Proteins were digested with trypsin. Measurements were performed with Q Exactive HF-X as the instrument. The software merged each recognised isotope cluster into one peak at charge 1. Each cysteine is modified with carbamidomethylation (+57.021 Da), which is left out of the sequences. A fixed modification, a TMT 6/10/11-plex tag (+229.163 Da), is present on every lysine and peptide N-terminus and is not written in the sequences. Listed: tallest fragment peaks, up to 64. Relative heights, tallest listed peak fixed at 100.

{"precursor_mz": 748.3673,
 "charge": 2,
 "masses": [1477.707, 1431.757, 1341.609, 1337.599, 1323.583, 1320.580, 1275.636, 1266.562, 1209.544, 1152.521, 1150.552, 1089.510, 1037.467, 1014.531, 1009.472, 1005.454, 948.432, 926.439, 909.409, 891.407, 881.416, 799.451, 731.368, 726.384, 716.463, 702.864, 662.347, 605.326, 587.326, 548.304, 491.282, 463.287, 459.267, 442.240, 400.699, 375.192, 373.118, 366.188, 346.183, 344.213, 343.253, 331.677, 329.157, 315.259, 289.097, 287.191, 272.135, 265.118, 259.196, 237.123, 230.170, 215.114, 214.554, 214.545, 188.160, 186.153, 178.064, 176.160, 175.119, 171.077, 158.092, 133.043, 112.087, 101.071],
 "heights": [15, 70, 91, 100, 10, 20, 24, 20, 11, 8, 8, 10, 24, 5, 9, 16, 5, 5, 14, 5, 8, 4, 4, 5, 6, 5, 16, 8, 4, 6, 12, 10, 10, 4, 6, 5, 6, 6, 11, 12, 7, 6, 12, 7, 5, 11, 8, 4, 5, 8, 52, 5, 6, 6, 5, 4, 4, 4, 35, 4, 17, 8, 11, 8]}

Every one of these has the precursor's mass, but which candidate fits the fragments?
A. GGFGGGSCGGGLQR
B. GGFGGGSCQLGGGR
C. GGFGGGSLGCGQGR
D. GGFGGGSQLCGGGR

B, sequence GGFGGGSCQLGGGR. Counting the matched b and y ions gives 14 for A, 18 for B, 12 for C and 14 for D.

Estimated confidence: almost certain, 99%
Identified fragments: {"imm(Q)": 101.071, "imm(R-NH3)": 112.087, "imm(C(cam))": 133.043, "y1-NH3": 158.092, "y1": 175.119, "y2-NH3": 215.114, "intact tag": 230.170, "a1": 259.196, "y3-NH3": 272.135, "b1": 287.191, "y4-NH3": 329.157, "b2": 344.213, "y4": 346.183, "y5-NH3": 442.240, "y5": 459.267, "a3": 463.287, "b3": 491.282, "b4": 548.304, "y6": 587.326, "b5": 605.326, "b6": 662.347, "b7-H2O": 731.368, "a8": 881.416, "y9": 891.407, "b8": 909.409, "y10": 948.432, "y11": 1005.454, "a9": 1009.472, "b9": 1037.467, "b10": 1150.552, "y12": 1152.521, "y13": 1209.544}